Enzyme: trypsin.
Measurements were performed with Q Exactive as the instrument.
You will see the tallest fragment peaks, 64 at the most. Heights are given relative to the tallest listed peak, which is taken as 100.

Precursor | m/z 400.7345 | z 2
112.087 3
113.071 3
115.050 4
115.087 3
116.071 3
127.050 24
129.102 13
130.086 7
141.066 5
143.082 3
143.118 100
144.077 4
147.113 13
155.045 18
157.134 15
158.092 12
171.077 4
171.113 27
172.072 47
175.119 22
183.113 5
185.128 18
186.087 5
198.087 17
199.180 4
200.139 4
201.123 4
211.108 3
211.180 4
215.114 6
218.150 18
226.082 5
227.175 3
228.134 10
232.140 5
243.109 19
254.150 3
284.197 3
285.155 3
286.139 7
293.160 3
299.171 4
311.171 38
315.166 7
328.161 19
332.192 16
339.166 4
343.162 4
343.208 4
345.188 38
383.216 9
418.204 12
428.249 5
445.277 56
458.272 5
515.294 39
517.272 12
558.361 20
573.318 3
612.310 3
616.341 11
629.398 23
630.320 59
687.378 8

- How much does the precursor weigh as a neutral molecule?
  Neutral mass = 2 × (m/z − 1.00728) = 799.454 Da.

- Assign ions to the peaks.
    147.113 y1 +K
  218.150 y2 +A
  332.192 y3 +N
  445.277 y4 +L
  558.361 y5 +I
  629.398 y6 +A
  172.072 b2 +GN
  243.109 b3 +A
  129.102 y1-H2O
  130.086 y1-NH3
  200.139 y2-H2O
  201.123 y2-NH3
  315.166 y3-NH3
  428.249 y4-NH3
  155.045 b2-NH3
  226.082 b3-NH3
  339.166 b4-NH3
  144.077 a2
  215.114 a3
  299.171 internal NAI

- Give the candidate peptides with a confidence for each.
  GNAILNAK
Certainty: 99%